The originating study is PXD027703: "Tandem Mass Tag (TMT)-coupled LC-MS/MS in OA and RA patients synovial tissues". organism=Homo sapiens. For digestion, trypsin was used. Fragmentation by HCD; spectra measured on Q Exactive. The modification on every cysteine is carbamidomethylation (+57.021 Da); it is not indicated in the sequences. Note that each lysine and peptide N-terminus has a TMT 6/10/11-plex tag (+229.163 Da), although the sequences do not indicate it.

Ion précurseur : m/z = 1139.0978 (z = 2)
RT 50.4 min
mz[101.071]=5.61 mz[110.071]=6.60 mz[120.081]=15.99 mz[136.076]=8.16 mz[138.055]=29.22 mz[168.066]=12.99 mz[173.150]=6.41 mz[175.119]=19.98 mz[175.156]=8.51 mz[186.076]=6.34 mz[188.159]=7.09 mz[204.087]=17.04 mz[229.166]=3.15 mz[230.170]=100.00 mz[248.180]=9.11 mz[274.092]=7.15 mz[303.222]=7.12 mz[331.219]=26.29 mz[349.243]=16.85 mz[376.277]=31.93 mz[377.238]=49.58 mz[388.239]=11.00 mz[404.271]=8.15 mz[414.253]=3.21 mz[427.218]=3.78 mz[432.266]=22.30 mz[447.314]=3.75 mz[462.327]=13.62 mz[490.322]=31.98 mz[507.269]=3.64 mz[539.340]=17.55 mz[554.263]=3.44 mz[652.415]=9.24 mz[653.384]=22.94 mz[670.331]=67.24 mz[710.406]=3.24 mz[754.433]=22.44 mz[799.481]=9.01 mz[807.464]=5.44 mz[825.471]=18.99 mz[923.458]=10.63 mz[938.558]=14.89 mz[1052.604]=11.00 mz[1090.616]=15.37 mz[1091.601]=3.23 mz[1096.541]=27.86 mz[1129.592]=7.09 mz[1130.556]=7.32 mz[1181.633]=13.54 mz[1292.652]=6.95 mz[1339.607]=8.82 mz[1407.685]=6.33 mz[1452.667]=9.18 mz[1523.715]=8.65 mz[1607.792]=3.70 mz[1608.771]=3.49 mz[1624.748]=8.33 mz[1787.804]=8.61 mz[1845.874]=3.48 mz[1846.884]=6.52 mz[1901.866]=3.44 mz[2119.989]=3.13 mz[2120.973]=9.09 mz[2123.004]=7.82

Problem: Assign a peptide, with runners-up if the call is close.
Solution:
* FIYTALNEPTIDYGFQR, probability 99%

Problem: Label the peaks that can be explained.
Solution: whole tag at 230.170, y5 at 670.331, b1 at 377.238, b2 at 490.322, y9 at 1096.541, b3 at 653.384, b4 at 754.433, y1 at 175.119, b5 at 825.471, a1 at 349.243, Imm-F at 120.081, b6 at 938.558, a2 at 462.327, b8 at 1181.633, b7 at 1052.604, Imm-Y at 136.076, Imm-Q at 101.071, b5-H2O at 807.464, int. PTID at 427.218, y4 at 507.269

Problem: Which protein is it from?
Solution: Transcription factor COE2 (EBF2, Q9HAK2), residues 333 to 349; it is shared, with other genes numbering 1.

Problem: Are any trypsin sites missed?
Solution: None present.

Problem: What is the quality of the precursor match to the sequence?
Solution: The calculated m/z comes out at 1139.0913, for an error of +5.7 ppm.